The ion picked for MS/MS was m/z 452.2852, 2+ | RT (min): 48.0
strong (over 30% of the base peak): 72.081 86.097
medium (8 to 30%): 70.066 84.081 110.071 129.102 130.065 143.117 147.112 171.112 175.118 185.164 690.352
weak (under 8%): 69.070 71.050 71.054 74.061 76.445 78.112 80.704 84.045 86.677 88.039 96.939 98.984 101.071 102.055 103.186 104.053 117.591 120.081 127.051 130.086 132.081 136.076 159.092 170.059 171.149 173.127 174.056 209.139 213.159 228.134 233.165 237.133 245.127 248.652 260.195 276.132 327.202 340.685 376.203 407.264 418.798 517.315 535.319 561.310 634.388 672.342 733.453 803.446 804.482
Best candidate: VAVVQFIK
Est. probability: 0.99
Modifications: none
Molecular formula: C44H74N10O10
Precursor error: -3.4 ppm
Intensity explained: 60%
Bonds covered: 7 of 7
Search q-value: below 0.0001
Order not fixed by the main ion series: none
Ions assigned: 72.081 -> immonium V | 86.097 -> immonium L/I | 143.117 -> a2 | 171.112 -> b2 | 84.081 -> immonium K-NH3 | 129.102 -> y1-H2O | 147.112 -> y1 | 120.081 -> immonium F | 327.202 -> internal-VVQ | 130.086 -> y1-NH3 | 407.264 -> y3 | 634.388 -> y5 | 733.453 -> y6 | 228.134 -> internal-VQ | 101.071 -> immonium Q | 804.482 -> y7 | 260.195 -> y2 | 84.045 -> immonium Q-NH3 | 276.132 -> internal-QF | 535.319 -> y4

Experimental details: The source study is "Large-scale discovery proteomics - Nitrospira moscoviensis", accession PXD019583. Organism(s): Nitrospira moscoviensis. Protease: trypsin. Measured on Q Exactive.